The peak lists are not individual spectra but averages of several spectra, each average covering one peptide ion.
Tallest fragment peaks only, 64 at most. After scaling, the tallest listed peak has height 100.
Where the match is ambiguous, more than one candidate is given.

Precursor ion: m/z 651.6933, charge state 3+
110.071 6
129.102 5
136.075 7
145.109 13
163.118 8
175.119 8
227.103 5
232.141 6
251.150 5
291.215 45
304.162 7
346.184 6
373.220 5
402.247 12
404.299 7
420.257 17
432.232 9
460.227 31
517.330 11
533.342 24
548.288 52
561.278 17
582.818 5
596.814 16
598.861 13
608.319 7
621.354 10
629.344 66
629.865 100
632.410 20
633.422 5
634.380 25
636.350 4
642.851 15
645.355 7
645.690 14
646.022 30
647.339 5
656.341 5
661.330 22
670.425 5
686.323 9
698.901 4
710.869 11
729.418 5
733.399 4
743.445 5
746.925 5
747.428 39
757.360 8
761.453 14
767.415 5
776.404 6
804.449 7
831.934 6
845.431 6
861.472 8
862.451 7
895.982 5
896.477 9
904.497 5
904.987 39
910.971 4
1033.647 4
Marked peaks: 291.22 -> y1+; 420.26 -> y2+; 533.34 -> y3+; 632.41 -> y4+; 761.45 -> y5+; 1033.65 -> y6+; 517.33 -> y6++; 598.86 -> y7++; 634.38 -> y8++; 698.90 -> y9++; 747.43 -> y10++; 804.45 -> y11++; 861.47 -> y12++; 232.14 -> b1+; 346.18 -> b2+; 460.23 -> b3+; 686.32 -> b5+; 757.36 -> b6+; 596.81 -> b8++; 661.33 -> b9++; 710.87 -> b10++; 767.42 -> b11++; 831.93 -> b12++; 402.25 -> y2-H2O+; 743.45 -> y5-H2O+; 432.23 -> a3+; 645.69 -> precursor-H2O+++; 646.02 -> precursor-NH3+++; 227.10 -> int PE; 636.35 -> int EAYK(+144.10); 733.40 -> int PEAYK(+144.10); 862.45 -> int PEAYK(+144.10)E; 136.08 -> imm. Y; 145.11 -> cleaved tag; 633.42 -> y4+ isotope
Proposed sequence: (+144.10)-SNNPEAYK(+144.10)EVIEK(+144.10), 0.99
Elemental formula: C78[13C]9H141N20[15N]3O27
Matched intensity: 52%
Bonds covered: 12 of 12
Order not fixed by the main ion series: none

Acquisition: The biological source of the sample is Plasmodium falciparum. The technique used to fragment the peptides was HCD.